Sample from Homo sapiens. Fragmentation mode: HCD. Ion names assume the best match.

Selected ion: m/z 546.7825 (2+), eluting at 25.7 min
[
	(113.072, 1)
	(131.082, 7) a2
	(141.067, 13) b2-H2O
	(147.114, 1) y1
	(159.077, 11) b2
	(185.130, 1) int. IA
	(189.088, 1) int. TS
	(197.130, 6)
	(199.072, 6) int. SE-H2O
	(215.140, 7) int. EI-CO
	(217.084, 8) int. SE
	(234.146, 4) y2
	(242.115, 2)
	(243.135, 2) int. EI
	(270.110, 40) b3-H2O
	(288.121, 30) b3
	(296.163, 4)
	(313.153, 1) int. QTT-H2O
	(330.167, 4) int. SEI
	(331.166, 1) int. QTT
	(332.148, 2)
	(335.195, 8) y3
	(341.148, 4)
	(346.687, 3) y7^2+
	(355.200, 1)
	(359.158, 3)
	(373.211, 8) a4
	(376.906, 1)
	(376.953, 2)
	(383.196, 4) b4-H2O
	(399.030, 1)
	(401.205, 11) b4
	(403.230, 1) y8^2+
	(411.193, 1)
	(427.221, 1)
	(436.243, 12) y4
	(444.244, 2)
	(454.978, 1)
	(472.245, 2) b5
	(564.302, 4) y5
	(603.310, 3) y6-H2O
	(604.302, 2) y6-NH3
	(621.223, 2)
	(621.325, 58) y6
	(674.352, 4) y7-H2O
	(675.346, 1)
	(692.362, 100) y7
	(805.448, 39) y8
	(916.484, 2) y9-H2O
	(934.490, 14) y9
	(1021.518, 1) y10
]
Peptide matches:
1. ASEIAGQTTSK, very strong
Formula: C44H77N13O19; Precursor error: +4.2 ppm; Intensity explained: 92%; Backbone bonds with an ion: 10 of 10; Organism: Homo sapiens; Order not shown by the fragments: none